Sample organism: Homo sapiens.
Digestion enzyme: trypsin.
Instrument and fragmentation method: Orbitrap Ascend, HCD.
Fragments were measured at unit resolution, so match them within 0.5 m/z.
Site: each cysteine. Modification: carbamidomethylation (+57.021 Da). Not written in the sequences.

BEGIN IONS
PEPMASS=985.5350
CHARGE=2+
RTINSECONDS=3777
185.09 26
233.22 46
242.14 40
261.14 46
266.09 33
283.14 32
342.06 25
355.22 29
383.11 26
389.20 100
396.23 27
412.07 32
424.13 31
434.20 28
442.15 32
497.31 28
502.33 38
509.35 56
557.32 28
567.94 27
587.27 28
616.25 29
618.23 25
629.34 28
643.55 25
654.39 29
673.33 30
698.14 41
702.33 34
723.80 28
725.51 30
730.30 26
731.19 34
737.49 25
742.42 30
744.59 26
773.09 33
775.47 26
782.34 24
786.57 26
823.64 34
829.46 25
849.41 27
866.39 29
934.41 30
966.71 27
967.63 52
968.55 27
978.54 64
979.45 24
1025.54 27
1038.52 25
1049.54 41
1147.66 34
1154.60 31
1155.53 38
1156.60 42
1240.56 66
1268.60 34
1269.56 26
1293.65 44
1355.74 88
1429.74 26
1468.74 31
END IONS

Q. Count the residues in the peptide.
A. Length: 17 residues.

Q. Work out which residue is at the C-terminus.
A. K, lysine.

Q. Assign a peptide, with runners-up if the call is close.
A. FIQLLSDQSDQSVLIQK[Label:13C(6)15N(2)] (prob. 99%)

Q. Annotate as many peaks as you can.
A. 283.14 [y2]; 396.23 [y3]; 509.35 [y4]; 823.64 [y7]; 1025.54 [y9]; 1268.60 [y11]; 1355.74 [y12]; 1468.74 [y13]; 261.14 [b2]; 389.20 [b3]; 502.33 [b4]; 702.33 [b6]; 1147.66 [b10]; 233.22 [a2]; 1269.56 [y11 iso1]

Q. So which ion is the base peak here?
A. Peak m/z 389.20 -> b3: the first 3 residues (FIQ), charge 1+.

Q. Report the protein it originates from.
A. Importin-7 (IPO7, O95373), residues 185 to 201.

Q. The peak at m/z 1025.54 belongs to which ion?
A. It is y9 at m/z 1025.54: the last 9 residues (SDQSVLIQK), charge 1+.

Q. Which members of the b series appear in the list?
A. b2, b3, b4, b6 and b10.